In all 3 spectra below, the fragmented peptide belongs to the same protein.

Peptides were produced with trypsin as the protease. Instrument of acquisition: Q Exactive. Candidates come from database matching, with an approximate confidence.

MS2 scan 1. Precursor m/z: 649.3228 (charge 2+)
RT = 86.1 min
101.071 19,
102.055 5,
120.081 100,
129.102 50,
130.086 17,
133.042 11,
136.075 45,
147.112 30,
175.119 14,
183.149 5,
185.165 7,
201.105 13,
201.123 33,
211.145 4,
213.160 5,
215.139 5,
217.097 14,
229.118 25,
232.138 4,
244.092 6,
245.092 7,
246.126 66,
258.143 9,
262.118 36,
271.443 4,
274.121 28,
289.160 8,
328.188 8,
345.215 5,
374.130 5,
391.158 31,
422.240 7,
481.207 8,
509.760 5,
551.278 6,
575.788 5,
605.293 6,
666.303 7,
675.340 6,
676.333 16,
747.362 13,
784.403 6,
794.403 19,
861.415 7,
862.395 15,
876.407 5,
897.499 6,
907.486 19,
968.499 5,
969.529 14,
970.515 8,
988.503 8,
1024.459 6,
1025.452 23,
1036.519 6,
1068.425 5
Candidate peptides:
1) FNEIKDEFQK	confident
Ion assignments: 101.071 -> Imm-Q | 102.055 -> Imm-E | 120.081 -> Imm-F | 129.102 -> y1-H2O | 130.086 -> y1-NH3 | 147.112 -> y1 | 245.092 -> b2-NH3 | 258.143 -> y2-NH3 | 262.118 -> b2 | 374.130 -> b3-NH3 | 391.158 -> b3 | 422.240 -> y3 | 509.760 -> y8-H2O++ | 551.278 -> y4 | 575.788 -> y9++ | 666.303 -> y5 | 747.362 -> b6 | 794.403 -> y6 | 876.407 -> b7 | 907.486 -> y7 | 1036.519 -> y8

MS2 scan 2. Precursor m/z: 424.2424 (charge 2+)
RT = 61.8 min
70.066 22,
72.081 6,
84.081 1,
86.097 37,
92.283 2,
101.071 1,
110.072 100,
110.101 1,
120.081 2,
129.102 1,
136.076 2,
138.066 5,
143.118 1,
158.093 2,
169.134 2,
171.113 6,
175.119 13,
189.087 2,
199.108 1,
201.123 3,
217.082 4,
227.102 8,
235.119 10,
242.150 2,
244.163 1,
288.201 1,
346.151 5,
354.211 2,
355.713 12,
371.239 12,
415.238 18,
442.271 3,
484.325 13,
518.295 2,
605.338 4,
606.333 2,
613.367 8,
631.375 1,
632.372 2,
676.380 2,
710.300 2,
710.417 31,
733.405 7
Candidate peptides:
1) HPELPVR	confident
Ion assignments: 70.066 -> Imm-P | 72.081 -> Imm-V | 86.097 -> Imm-L/I | 110.072 -> Imm-H | 158.093 -> y1-NH3 | 175.119 -> y1 | 199.108 -> int. PE-CO | 227.102 -> int. PE | 235.119 -> b2 | 346.151 -> b3-H2O | 354.211 -> y3-NH3 | 355.713 -> y6++ | 371.239 -> y3 | 415.238 -> precursor-H2O++ | 484.325 -> y4 | 613.367 -> y5 | 710.417 -> y6

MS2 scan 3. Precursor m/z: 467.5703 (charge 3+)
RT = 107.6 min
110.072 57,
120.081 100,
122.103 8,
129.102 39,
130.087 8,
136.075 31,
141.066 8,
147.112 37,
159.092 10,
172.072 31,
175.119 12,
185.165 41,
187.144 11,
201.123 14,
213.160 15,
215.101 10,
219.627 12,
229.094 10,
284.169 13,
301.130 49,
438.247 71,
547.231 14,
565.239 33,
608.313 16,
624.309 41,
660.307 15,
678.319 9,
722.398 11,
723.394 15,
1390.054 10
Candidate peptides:
1) YHYTIVDAPGHK	confident
Ion assignments: 110.072 -> Imm-H | 129.102 -> y1-H2O | 130.087 -> y1-NH3 | 136.075 -> Imm-Y | 147.112 -> y1 | 185.165 -> int. IV-CO | 213.160 -> int. IV | 215.101 -> int. VD | 219.627 -> y4++ | 284.169 -> y2 | 301.130 -> b2 | 438.247 -> y4 | 547.231 -> b4-H2O | 565.239 -> b4 | 624.309 -> y6 | 660.307 -> b5-H2O | 678.319 -> b5

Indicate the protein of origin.
Translation elongation factor alpha (THAPSDRAFT_41829, B8C995, Thalassiosira pseudonana).

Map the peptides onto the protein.
YHYTIVDAPGHK (84-95), FNEIKDEFQK (172-181), HPELPVR (248-254).

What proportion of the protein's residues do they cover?
Covered: 29 of 453 residues = 6%.